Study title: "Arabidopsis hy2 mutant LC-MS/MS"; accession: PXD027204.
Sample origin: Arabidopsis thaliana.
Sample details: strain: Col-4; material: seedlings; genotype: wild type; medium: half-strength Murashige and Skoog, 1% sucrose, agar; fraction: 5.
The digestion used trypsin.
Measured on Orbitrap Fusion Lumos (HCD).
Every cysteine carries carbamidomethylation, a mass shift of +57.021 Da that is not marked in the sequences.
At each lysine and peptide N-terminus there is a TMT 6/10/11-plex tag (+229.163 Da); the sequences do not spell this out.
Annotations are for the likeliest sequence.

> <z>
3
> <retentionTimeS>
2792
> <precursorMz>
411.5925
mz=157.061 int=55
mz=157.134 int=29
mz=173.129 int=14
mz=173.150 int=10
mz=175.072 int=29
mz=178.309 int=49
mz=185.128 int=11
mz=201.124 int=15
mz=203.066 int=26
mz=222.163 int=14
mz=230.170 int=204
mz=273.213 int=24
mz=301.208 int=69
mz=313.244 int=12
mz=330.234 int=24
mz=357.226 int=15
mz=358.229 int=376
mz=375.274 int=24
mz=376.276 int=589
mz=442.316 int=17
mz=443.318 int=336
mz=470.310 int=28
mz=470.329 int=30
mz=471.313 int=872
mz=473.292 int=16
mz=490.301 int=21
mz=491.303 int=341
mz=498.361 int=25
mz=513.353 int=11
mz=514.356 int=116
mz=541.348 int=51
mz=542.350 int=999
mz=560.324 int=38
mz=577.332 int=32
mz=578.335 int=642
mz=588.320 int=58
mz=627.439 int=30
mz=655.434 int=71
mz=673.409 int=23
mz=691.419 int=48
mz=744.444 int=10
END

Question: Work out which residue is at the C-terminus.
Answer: Lysine [K].

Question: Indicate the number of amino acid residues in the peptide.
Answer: A total of 8 residues.

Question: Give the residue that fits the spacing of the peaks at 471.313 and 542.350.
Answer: With a residue mass of 71.037, alanine (A) matches the gap of 71.037.

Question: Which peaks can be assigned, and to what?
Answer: y1 (376.276); y2 (491.303); y3 (578.335); y4 (691.419); b1 (301.208); b2 (358.229); b3 (471.313); b4 (542.350); b5 (655.434); y2-H2O (473.292); y3-H2O (560.324); y4-H2O (673.409); y5-H2O (744.444); a1 (273.213); a2 (330.234); a3 (443.318); a4 (514.356); a5 (627.439); internal IA-CO (157.134); internal LS-CO (173.129); internal SD-CO (175.072); internal IA (185.128); internal LS (201.124); internal SD (203.066); whole tag (230.170)

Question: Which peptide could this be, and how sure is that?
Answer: AGIALSDK
Chance of being right: 0.99